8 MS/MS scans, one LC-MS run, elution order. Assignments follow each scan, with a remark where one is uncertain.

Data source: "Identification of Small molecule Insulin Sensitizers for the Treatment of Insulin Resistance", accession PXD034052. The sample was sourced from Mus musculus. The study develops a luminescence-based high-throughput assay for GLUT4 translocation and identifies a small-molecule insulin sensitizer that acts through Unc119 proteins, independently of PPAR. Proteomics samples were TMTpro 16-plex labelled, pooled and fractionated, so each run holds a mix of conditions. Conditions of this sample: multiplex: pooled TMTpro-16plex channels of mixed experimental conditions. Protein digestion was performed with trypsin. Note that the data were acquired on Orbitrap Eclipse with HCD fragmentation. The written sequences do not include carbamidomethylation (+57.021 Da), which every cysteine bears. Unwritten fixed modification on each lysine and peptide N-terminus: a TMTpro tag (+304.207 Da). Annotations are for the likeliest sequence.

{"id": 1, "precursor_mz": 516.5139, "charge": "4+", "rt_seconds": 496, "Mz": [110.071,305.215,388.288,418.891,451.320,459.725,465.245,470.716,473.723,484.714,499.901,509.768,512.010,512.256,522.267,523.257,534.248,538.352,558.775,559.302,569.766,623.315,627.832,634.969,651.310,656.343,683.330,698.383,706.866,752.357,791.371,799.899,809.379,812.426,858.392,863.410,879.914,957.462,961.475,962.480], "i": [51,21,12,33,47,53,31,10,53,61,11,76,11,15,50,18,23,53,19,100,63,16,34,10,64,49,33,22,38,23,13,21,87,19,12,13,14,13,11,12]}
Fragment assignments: nothing assigned
Shortlist: none found

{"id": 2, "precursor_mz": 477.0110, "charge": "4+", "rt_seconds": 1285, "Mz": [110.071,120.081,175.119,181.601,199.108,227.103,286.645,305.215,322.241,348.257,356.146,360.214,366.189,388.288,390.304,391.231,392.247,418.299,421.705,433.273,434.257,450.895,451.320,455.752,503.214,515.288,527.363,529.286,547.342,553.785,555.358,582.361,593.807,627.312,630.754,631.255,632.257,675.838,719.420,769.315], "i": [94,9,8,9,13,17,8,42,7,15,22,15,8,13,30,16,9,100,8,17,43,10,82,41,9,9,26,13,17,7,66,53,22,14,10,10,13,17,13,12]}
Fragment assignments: 451.320 is y1 | 582.361 is y2 | 719.420 is y3 | 360.214 is y3^2+ | 627.312 is y7^2+ | 675.838 is y8^2+ | 450.895 is y8^3+ | 418.299 is b1 | 555.358 is b2 | 391.231 is b4^2+ | 455.752 is b5^2+ | 529.286 is b6^2+ | 593.807 is b7^2+ | 553.785 is y6-18^2+ | 390.304 is a1 | 527.363 is a2 | 199.108 is internal-PE-28 | 227.103 is internal-PE | 356.146 is internal-PEE | 503.214 is internal-PEEF | 632.257 is internal-PEEFE | 769.315 is internal-PEEFEH | 110.071 is H immonium | 120.081 is F immonium | 305.215 is cleaved tag
Shortlist:
1. LHPEEFEHMK - confident
Protein: Reticulocalbin-1 (Rcn1, Q05186)

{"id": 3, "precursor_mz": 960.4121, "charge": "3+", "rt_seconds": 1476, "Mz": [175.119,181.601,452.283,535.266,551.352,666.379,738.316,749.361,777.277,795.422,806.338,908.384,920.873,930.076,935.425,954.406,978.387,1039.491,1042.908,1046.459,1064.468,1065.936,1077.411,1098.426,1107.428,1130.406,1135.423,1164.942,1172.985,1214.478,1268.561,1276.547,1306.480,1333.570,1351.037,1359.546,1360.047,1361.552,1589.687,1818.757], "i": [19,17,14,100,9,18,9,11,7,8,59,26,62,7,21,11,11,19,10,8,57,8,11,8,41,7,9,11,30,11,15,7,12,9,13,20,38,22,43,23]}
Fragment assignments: nothing assigned
Shortlist: unknown

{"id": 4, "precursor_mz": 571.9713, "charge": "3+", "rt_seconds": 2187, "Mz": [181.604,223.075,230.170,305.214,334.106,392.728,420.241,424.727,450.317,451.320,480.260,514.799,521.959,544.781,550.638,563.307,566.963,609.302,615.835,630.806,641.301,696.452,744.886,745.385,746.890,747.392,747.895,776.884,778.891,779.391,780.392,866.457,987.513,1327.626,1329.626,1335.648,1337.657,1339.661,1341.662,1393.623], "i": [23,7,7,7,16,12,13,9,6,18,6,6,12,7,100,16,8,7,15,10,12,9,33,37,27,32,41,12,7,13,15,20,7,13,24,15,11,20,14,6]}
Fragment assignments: nothing assigned
Shortlist: unassigned

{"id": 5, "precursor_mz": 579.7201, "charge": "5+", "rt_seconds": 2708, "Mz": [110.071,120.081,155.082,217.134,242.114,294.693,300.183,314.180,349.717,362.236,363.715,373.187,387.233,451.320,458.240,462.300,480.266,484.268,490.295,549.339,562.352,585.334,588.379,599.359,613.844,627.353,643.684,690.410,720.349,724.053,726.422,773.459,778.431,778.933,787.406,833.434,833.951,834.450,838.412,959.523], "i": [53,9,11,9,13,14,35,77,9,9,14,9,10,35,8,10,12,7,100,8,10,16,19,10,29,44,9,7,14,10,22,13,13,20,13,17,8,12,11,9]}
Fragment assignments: 451.320 is y1 | 588.379 is y2 | 294.693 is y2^2+ | 773.459 is y5 | 387.233 is y5^2+ | 959.523 is y7 | 480.266 is y7^2+ | 585.334 is y9^2+ | 613.844 is y10^2+ | 778.431 is y13^2+ | 362.236 is b1 | 490.295 is b2 | 627.353 is b3 | 314.180 is b3^2+ | 726.422 is b4 | 363.715 is b4^2+ | 484.268 is b7^2+ | 833.951 is y14-17^2+ | 462.300 is a2 | 599.359 is a3 | 155.082 is internal-PG | 242.114 is internal-PGS | 373.187 is internal-PFQ | 458.240 is internal-QFT(-18.01)V | 110.071 is H immonium | 120.081 is F immonium | 778.933 is y13^2+ M+1 | 834.450 is y14-17^2+ M+1
Shortlist:
1. GQHVPGSPFQFT(-18.01)VGPLGEGGAHK - fairly confident

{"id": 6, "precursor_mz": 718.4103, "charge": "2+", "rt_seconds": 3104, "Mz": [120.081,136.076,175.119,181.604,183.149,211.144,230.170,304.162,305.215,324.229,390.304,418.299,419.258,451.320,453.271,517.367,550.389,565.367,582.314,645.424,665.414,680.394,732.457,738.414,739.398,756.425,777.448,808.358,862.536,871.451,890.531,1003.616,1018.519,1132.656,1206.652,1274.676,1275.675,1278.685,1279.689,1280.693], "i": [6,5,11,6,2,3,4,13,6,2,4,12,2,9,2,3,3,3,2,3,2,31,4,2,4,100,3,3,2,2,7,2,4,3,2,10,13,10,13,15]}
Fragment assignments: 175.119 is y1 | 304.162 is y2 | 756.425 is y6 | 871.451 is y7 | 1018.519 is y8 | 418.299 is b1 | 565.367 is b2 | 680.394 is b3 | 777.448 is b4 | 890.531 is b5 | 1003.616 is b6 | 1132.656 is b7 | 738.414 is y6-18 | 739.398 is y6-17 | 390.304 is a1 | 862.536 is a5 | 183.149 is internal-PI-28 | 211.144 is internal-PI | 324.229 is internal-PII | 453.271 is internal-PIIE | 582.314 is internal-PIIEE | 120.081 is F immonium | 305.215 is cleaved tag
Shortlist:
1. LFDPIIEER - confident
Protein: Creatine kinase B-type (Ckb, Q04447)

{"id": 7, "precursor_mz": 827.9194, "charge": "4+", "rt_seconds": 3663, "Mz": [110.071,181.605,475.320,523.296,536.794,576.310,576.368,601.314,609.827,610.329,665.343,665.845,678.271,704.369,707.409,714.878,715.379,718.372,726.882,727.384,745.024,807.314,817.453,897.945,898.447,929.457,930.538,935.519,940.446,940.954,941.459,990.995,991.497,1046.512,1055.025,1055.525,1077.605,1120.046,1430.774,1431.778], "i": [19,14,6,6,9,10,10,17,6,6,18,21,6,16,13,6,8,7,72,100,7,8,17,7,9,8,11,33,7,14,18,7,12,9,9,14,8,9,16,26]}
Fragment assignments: 576.310 is y6 | 704.369 is y7 | 817.453 is y8 | 930.538 is y9 | 1077.605 is y10 | 1430.774 is y14 | 940.954 is y18^2+ | 475.320 is b2 | 576.368 is b3 | 707.409 is b4 | 935.519 is b6 | 536.794 is b7^2+ | 601.314 is b8^2+ | 665.343 is b9^2+ | 714.878 is b10^2+ | 110.071 is H immonium | 665.845 is b9^2+ M+1 | 715.379 is b10^2+ M+1 | 941.459 is y18^2+ M+1 | 1431.778 is y14 M+1
Shortlist:
1. GLTMLDHEQVSPEDPGAQFLIQTGSVGR, carrying a sodium ion in place of a proton (+21.982 Da) at an undetermined site - fairly confident
Protein: SUMO-activating enzyme subunit 1 (Sae1, Q9R1T2)

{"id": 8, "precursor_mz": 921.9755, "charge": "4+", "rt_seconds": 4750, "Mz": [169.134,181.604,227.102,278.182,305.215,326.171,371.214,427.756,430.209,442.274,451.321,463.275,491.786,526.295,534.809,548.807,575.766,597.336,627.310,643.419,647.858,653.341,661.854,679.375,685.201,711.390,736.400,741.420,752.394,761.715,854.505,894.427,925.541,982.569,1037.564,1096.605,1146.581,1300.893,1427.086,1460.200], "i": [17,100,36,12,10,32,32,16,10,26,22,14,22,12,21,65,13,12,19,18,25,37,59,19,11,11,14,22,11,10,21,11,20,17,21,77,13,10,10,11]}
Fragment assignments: 451.321 is y1 | 442.274 is b1 | 278.182 is b2^2+ | 741.420 is b4 | 371.214 is b4^2+ | 854.505 is b5 | 427.756 is b5^2+ | 305.215 is cleaved tag
Shortlist:
1. HLEGLLPVGVPTTDTQ(+0.98)RTEDTQHCGEGK - doubtful
2. HLEGLLPVGVPTTDTQRTEDTQ(+0.98)HCGEGK - doubtful